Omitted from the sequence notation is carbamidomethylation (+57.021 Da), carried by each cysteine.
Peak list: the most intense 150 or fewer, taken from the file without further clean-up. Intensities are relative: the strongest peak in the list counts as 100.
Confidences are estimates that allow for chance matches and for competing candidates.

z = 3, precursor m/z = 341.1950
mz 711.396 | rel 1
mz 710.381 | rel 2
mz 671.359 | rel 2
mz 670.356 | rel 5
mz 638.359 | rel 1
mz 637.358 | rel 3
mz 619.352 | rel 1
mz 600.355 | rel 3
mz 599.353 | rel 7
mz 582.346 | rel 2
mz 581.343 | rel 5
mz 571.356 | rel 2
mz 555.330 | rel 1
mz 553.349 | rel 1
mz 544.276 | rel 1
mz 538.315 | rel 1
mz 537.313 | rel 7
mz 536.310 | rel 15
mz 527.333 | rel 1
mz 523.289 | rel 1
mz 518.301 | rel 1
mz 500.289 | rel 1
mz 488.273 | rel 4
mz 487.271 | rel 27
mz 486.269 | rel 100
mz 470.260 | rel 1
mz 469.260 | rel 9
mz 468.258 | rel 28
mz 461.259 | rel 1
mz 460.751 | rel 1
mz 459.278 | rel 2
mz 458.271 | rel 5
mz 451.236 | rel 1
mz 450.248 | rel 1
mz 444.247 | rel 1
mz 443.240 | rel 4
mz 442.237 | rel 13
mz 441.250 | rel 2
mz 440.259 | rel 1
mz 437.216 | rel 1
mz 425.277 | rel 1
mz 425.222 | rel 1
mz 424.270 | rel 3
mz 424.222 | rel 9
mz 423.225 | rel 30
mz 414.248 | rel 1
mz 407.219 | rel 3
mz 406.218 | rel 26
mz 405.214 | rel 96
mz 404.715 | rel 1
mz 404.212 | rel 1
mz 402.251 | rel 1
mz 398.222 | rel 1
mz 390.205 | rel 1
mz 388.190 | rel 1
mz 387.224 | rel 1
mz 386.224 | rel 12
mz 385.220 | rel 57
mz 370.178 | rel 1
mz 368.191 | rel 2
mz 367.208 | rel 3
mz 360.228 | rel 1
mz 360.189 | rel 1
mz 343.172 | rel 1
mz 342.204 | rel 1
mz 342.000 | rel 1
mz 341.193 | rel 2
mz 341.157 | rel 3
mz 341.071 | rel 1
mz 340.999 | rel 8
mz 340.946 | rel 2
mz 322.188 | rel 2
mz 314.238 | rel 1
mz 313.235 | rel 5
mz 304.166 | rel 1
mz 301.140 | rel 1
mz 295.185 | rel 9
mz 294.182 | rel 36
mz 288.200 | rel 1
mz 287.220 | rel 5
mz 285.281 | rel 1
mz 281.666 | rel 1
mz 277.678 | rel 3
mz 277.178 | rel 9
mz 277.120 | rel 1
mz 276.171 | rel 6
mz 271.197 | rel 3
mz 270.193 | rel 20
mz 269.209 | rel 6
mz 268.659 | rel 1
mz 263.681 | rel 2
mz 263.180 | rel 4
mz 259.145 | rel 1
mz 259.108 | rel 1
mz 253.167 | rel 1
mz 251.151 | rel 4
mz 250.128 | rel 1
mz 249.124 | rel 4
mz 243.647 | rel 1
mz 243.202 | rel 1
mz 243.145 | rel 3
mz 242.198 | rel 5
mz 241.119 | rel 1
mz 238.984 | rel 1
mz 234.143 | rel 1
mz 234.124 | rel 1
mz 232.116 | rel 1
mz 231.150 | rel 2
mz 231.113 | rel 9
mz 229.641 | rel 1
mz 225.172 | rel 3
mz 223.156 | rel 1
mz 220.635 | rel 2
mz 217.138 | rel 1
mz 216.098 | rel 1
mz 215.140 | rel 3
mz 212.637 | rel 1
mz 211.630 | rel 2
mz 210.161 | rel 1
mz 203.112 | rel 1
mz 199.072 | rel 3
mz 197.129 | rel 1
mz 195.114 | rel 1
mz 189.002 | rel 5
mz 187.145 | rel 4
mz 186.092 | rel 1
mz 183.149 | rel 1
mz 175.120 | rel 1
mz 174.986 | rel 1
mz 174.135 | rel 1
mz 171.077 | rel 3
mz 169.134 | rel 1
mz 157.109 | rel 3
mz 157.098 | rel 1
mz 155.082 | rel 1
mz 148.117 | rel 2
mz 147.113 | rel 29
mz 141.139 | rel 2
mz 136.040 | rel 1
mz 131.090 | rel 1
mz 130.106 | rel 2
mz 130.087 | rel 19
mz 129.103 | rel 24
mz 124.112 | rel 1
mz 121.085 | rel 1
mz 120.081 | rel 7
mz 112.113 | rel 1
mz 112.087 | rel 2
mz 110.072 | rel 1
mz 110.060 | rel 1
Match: RLDTLEFK
ID confidence: confident
Chemical formula: C46H76N12O14
Calculated mass: 1020.5604 Da
Intensity explained: 79%
Protein: Lysine-specific demethylase RSBN1L (RSBN1L, Q6PCB5)
Protein's organism: Homo sapiens
Precursor neutral mass: 1020.563 Da
Stretches of unproven order: R1-L2
Fragment annotation: 112.087 = R-NH3 immonium; 120.081 = F immonium; 121.085 = F immonium isotope; 129.103 = y1-H2O; 130.087 = y1-NH3; 130.106 = y1-H2O isotope; 131.090 = y1-NH3 isotope; 147.113 = y1; 148.117 = y1 isotope; 187.145 = internal TL-CO; 197.129 = internal TL-H2O; 203.112 = y3-H2O++; 215.140 = internal TL; 242.198 = a2; 243.202 = a2 isotope; 249.124 = internal EF-CO; 250.128 = internal EF-CO isotope; 253.167 = b2-NH3; 259.108 = internal EF-H2O; 268.659 = y4++; 270.193 = b2; 271.197 = b2 isotope; 276.171 = y2-H2O; 277.120 = internal EF; 294.182 = y2; 295.185 = y2 isotope; 341.193 = parent+++; 367.208 = b3-H2O; 368.191 = b3-NH3; 385.220 = b3; 386.224 = b3 isotope; 387.224 = b3 2nd isotope; 390.205 = internal LEF; 405.214 = y3-H2O; 406.218 = y3-H2O isotope; 407.219 = y3-H2O 2nd isotope; 423.225 = y3; 458.271 = a4; 459.278 = a4 isotope; 468.258 = b4-H2O; 469.260 = b4-H2O isotope; 470.260 = b4-H2O 2nd isotope; 486.269 = b4; 487.271 = b4 isotope; 488.273 = b4 2nd isotope; 518.301 = y4-H2O; 536.310 = y4; 537.313 = y4 isotope; 538.315 = y4 2nd isotope; 571.356 = a5; 581.343 = b5-H2O; 582.346 = b5-H2O isotope; 599.353 = b5; 600.355 = b5 isotope; 619.352 = y5-H2O; 637.358 = y5; 638.359 = y5 isotope; 710.381 = b6-H2O

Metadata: The sample was obtained from Homo sapiens. Digestion of the proteins employed trypsin. Fragment ions were generated by HCD.